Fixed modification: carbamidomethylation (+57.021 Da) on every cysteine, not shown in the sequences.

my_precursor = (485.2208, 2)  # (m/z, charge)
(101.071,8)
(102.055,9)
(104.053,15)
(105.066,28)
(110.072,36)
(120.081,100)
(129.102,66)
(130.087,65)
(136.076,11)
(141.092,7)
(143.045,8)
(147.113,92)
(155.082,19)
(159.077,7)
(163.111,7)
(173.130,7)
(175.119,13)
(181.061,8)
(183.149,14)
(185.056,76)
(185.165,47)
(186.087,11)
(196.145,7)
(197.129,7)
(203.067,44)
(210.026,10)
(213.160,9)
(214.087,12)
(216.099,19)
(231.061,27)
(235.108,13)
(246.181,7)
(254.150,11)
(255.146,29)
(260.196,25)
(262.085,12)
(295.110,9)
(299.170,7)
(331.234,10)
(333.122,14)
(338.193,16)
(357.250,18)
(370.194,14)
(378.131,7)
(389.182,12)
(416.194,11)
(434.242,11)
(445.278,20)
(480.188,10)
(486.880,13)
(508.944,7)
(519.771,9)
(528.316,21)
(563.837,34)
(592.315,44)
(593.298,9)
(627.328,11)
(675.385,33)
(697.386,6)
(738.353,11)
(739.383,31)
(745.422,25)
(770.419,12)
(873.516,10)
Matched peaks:
* 147.113 = y1
* 260.196 = y2
* 331.234 = y3
* 445.278 = y4
* 592.315 = y5
* 739.383 = y6
* 370.194 = y6 2+
* 231.061 = b2
* 378.131 = b3
* 129.102 = y1-H2O
* 130.087 = y1-NH3
* 528.316 = y5-CH4SO
* 675.385 = y6-CH4SO
* 338.193 = y6-CH4SO 2+
* 203.067 = a2
* 299.170 = internal NAI
* 333.122 = internal M[+15.9949]NA
* 480.188 = internal FM[+15.9949]NA
* 104.053 = Imm-M
* 120.081 = Imm-F
Ranked matches:
1. DDFM[+15.9949]NAIK | 99%
Formula: C41H64N10O15S
Monoisotopic mass: 968.4273 Da
Matched intensity: 50%
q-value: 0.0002
Measured neutral mass: 968.427 Da
Order taken from the database: none

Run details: The proteins had been digested by trypsin. Tandem mass spectra were obtained on Q Exactive by means of HCD fragmentation.